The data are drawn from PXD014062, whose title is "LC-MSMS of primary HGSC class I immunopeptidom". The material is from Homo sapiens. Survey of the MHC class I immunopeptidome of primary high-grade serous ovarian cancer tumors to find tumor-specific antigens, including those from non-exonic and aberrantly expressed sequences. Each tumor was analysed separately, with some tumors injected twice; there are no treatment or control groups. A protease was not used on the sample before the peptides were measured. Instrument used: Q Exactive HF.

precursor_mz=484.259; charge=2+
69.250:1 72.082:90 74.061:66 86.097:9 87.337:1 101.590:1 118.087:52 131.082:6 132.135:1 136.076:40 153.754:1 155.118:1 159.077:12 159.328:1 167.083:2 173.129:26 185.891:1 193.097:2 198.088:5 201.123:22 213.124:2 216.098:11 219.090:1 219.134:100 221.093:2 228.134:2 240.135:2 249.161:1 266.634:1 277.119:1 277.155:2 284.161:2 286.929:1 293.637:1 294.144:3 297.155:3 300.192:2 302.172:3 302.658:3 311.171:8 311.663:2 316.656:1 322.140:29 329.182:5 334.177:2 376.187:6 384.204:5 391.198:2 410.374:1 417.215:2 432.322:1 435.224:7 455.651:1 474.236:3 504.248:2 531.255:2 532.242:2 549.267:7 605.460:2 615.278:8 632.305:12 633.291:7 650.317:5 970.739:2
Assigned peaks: V immonium (72.08) | a1 (74.06) | L/I immonium (86.10) | y1 (118.09) | a2 (131.08) | Y immonium (136.08) | b2 (159.08) | internal-GY-CO (193.10) | internal-NT-H2O (198.09) | y2-H2O (201.12) | internal-NT (216.10) | y2 (219.13) | internal-GY (221.09) | internal-LN (228.13) | internal-YL-CO (249.16) | internal-YL (277.16) | internal-TVT-H2O (284.16) | a3 (294.14) | y3-H2O (300.19) | internal-TVT (302.17) | internal-LNT-H2O (311.17) | b3 (322.14) | internal-LNT (329.18) | internal-GYL (334.18) | internal-YLN (391.20) | b4-H2O (417.22) | b4 (435.22) | b5-H2O (531.26) | b5-NH3 (532.24) | b5 (549.27) | b6-H2O (632.31) | b6-NH3 (633.29) | b6 (650.32)
Best candidate: TGYLNTVTV
Certainty: firm
Next best: none found
Mods: none; Formula: C43H70N10O15; Calculated monoisotopic mass: 966.5022 Da; Share of listed intensity explained: 86%; Backbone bonds with an ion: 7 of 8